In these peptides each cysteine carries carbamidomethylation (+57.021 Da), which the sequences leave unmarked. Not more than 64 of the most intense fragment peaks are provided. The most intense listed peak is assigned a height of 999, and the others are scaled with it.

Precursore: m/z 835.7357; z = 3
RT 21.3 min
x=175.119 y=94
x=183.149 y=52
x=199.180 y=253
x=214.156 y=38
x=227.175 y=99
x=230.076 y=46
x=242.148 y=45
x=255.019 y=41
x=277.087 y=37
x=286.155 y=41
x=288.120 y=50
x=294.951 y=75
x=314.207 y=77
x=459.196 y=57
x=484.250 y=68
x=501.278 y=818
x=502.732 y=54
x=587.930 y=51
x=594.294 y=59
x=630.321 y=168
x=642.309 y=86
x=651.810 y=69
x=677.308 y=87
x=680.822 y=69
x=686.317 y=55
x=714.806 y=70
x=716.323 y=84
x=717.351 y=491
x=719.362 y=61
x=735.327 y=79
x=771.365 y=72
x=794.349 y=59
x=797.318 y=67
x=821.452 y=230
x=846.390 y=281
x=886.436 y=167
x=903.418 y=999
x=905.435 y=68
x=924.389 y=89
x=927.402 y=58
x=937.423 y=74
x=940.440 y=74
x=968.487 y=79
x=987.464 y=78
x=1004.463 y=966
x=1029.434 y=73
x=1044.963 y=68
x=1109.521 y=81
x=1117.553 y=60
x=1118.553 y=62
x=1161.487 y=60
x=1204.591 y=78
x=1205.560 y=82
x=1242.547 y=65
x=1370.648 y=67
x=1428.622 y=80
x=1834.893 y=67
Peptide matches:
#1 IISANGCK[+42.0106]VDNSSLTGESEPQTR, tentative, 50%
#2 [+42.0106]-IISANGCKVDNSSLTGESEPQTR, tentative, 50%
Too few site-determining ions to place the modification firmly.
From protein: Sodium/potassium-transporting ATPase subunit alpha-1 (ATP1A1, P05023); Species: Homo sapiens
Peak assignments for the first candidate:
ion	m/z
y1	175.119
a2	199.180
b2	227.175
DN internal	230.076
TGE internal	288.120
b3	314.207
y4-NH3	484.250
y4	501.278
y9^2+	502.732
y5	630.321
b12-H2O^2+	642.309
b13-NH3^2+	686.317
y6	717.351
y7	846.390
b8	886.436
y8	903.418
b9-NH3	968.487
y9	1004.463
y10	1117.553
y10 iso1	1118.553
y11	1204.591
b13-H2O	1370.648

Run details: The sample comes from Homo sapiens. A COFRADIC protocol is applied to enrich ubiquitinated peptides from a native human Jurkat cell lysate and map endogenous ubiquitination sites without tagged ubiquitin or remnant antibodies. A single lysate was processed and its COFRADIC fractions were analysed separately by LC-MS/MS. Experimental condition: run type: fraction series; strain: Jurkat; material: cell lysate; extract: ubiquitinated peptides (COFRADIC enrichment); method: Q Exactive. The peptides come from proteins digested with trypsin. How were the ions fragmented? By HCD.